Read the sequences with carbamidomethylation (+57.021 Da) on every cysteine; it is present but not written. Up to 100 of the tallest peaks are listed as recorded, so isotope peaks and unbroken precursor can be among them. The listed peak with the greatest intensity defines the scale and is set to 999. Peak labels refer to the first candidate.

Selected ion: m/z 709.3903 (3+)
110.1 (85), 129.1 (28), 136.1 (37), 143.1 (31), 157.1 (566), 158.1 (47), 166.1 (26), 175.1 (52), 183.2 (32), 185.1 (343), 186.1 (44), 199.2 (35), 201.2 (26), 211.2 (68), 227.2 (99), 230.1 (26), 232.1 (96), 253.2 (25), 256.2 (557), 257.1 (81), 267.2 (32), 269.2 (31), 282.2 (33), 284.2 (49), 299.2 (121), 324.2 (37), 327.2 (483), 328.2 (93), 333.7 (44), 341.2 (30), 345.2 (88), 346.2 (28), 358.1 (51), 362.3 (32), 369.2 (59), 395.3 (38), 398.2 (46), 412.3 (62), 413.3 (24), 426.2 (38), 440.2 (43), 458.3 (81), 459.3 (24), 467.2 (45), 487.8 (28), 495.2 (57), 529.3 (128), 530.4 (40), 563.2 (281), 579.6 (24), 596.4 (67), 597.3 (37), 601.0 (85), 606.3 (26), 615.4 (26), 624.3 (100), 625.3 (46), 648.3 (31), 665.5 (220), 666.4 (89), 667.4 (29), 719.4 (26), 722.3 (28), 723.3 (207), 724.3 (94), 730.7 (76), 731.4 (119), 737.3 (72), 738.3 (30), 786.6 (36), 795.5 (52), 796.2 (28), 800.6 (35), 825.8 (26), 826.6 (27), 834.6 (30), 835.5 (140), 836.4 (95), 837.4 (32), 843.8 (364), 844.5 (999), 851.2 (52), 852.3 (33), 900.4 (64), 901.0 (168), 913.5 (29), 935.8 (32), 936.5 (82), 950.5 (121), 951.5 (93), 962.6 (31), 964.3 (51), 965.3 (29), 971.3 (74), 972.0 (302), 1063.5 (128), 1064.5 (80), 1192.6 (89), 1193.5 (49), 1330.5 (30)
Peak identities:
* 110.1 = imm H
* 157.1 = a2 or y1-H2O
* 175.1 = y1
* 185.1 = b2
* 232.1 = y2
* 256.2 = b3
* 299.2 = a4
* 327.2 = b4
* 345.2 = y3
* 440.2 = b5
* 458.3 = y4
* 459.3 = y4 13C
* 529.3 = y5
* 530.4 = y5 13C
* 563.2 = y15^3+
* 601.0 = y16^3+
* 665.5 = y12^2+
* 666.4 = y6 or b7
* 723.3 = y7
* 724.3 = y7 13C
* 731.4 = y13^2+ or b14^2+
* 795.5 = y14^2+
* 836.4 = y8
* 837.4 = y8 13C
* 843.8 = y15^2+
* 936.5 = y17^2+
* 950.5 = y9
* 951.5 = y9 13C
* 972.0 = y18^2+
* 1063.5 = y10 or b10
* 1192.6 = y11
* 1193.5 = y11 13C
Match: AIAALPEMHELNIGHAIIGR (prob. 0.99)
Mods: none | Molecular formula: C94H156N28O26S | Monoisotopic mass: 2125.1466 Da | Backbone bonds with an ion: 15 of 19 | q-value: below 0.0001 | Precursor neutral mass: 2125.149 Da | Stretches of unproven order: A1-I2, E7-M8, E10-L11, G14-H15

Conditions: Sample origin: Salmonella phage SPN3US. Sample details: material: cells; medium: M9CA medium with glucose. The peptides come from proteins digested with trypsin. Which instrument? Orbitrap Fusion Lumos. Fragment tolerance: 0.5 m/z.